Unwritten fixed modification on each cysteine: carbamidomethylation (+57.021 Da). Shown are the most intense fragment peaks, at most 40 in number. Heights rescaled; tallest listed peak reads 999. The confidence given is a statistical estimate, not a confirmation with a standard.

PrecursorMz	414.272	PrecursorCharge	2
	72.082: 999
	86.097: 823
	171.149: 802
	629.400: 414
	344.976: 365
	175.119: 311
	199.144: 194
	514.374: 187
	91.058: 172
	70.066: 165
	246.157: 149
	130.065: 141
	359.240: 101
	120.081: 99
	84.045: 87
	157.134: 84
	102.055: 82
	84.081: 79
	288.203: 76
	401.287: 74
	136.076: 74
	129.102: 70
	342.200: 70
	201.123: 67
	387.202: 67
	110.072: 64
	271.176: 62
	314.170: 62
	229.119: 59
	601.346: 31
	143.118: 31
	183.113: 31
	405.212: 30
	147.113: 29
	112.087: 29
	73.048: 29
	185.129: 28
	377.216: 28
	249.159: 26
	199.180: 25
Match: VVDLLIR (99%)
Mods: none; Molecular formula: C38H70N10O10; Intensity explained: 67%; Backbone bonds with an ion: 5 of 6; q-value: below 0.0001; Source protein: Putative glutamate--cysteine ligase 2-2 (FRAAL3294, Q0RKL9); Precursor neutral mass: 826.529 Da
Fragment matches: {"y1": 175.119, "y2": 288.203, "y3": 401.287, "y4": 514.374, "y5": 629.400, "b2": 199.144, "b3": 314.170, "y2-17": 271.176, "a2": 171.149, "internal-DL-28": 201.123, "internal-DL": 229.119, "internal-DLL": 342.200, "imm V": 72.082, "imm L/I": 86.097, "imm R-17": 112.087}

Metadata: This sample is of Frankia alni ACN14a origin. Experimental condition: strain: ACN14a. Digest: trypsin. Run on Q Exactive.